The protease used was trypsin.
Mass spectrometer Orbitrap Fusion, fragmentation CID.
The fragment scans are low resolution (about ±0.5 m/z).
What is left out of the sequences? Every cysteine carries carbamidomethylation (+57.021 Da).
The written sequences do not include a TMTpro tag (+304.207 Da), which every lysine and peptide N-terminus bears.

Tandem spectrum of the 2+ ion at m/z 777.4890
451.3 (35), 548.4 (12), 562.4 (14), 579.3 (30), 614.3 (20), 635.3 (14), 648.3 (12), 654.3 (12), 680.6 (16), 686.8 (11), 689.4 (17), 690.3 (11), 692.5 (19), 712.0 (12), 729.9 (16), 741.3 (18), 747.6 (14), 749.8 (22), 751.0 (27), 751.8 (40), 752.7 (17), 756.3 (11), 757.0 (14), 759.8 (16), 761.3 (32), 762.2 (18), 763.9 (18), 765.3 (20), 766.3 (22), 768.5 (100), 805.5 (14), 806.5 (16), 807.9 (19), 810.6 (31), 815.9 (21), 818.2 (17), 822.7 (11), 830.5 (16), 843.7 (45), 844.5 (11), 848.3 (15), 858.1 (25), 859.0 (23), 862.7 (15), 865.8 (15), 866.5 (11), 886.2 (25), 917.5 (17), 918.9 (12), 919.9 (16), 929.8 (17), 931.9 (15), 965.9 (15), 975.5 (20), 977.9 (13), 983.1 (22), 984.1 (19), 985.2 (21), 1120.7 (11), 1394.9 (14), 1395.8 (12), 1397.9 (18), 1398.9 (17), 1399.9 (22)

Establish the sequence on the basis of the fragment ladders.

Neutral mass 1552.963 Da (precursor m/z 777.4890, 2+).

We read the y series from the C-terminus, starting from water plus a proton (19.018):
y1 451.3: +432.3 = K(+304.21)
y2 579.3: +128.0 = Q
y3 692.5: +113.2 = L/I
y4 805.5: +113.0 = L/I
y ion 1120.7: +315.2 = possibly E + W
From the last y ion up to MH+: 433.3 = E with the terminal +304.21

Here is the b series, read from the N-terminus and starting from a proton (1.007):
b ion 648.3: +647.3 = an unassigned stretch
b ion 975.5: +327.2 = an unassigned stretch
Delta mass, final b ion to full peptide (MH+ minus water): 560.5 = possibly K(+304.21) + Q

The complement of y 1120.7 lies 214.0 from b 648.3: possibly D + V, or L/I + T
The complement of y 805.5 lies 101.2 from b 648.3: T

From these steps alone: E[gap 214.0]TLLQK. Each L may be isoleucine.

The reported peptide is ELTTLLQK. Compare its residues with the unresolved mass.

Gap 214.0 -> LT (214.132)
Calculated mass 1552.969 Da; observed 1552.963 Da.

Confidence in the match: 98%
Peak identities: 451.3 [y_1]; 562.4 [y_2-NH3]; 579.3 [y_2]; 648.3 [b_3]; 692.5 [y_3]; 768.5 [precursor-H2O++]; 805.5 [y_4]; 975.5 [b_6]; 1120.7 [y_7]